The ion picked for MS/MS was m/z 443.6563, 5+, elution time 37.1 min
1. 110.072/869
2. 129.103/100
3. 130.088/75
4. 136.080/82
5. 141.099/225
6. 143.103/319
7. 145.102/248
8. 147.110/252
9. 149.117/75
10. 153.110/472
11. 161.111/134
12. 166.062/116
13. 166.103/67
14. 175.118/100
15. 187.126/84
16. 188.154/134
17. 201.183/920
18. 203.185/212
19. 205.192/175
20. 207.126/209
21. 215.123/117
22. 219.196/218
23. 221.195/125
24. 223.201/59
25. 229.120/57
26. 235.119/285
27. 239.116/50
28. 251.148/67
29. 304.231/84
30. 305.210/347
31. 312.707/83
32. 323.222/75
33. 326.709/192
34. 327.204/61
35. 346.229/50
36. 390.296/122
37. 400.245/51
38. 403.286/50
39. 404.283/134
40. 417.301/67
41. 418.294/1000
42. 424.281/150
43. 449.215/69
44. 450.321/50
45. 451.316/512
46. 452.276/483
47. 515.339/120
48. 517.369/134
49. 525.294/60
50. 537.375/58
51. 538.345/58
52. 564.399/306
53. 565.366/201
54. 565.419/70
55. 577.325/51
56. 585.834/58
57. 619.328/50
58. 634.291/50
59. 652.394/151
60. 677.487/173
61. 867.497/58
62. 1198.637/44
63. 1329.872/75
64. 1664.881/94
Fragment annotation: 451.316 is y1 +K(itraq8); 452.276 is b1 +(itraq8)-F; 565.366 is b2 +I; 400.245 is b4++ +PH; 1198.637 is b8; 1664.881 is b12; 424.281 is a1; 537.375 is a2; 634.291 is internal PHENGV; 110.072 is H immonium; 305.210 is intact tag
Proposed sequence: (itraq8)-FIPHENGVHTIDVK(itraq8) - 0.90
Modified residues: an iTRAQ 8-plex tag on the N-terminus and an iTRAQ 8-plex tag on K14
Monoisotopic mass: 2213.2418 Da
Precursor error: +1.5 ppm
Matched intensity: 25%
Cleavages seen: 6 of 13
Protein's organism: Homo sapiens
Precursor neutral mass: 2213.245 Da

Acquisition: organism=Homo sapiens. Experimental condition: strain: Calu-3; material: cells. Proteolysis was carried out with trypsin. What were the spectra measured on? TripleTOF 5600.